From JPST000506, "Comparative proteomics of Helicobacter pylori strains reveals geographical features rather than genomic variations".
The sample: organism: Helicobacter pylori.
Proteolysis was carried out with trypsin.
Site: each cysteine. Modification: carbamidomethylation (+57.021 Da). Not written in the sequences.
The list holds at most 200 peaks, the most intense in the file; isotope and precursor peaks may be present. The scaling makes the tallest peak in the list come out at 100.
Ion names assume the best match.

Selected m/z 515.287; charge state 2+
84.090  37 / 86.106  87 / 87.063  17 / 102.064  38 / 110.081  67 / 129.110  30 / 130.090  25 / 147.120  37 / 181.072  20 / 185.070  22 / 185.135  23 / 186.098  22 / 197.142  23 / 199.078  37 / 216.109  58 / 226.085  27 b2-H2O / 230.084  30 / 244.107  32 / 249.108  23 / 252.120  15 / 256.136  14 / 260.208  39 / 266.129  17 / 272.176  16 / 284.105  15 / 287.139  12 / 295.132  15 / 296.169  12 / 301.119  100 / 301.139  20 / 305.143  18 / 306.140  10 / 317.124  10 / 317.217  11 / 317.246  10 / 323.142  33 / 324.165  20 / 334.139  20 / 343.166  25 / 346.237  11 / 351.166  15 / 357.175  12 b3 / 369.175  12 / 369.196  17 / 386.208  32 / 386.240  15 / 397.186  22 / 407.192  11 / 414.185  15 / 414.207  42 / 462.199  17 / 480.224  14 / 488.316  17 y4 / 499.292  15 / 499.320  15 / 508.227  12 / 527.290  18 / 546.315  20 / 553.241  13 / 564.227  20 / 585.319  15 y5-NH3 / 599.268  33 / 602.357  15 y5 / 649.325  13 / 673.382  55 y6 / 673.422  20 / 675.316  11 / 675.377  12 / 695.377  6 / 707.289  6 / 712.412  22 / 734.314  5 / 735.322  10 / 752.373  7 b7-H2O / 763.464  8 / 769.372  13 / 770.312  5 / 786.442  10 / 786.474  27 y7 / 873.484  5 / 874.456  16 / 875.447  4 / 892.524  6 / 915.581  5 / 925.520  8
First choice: NEIANDIIK
Estimated confidence: good, 90%
Chemical formula: C44H76N12O16
Share of listed intensity explained: 10%
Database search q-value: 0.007
Protein match: Polyphosphate kinase (ppk, O25654)
Location: 474-482
Precursor neutral mass: 1028.559 Da
Residues whose order the peaks leave open: N1-E2, D6-K9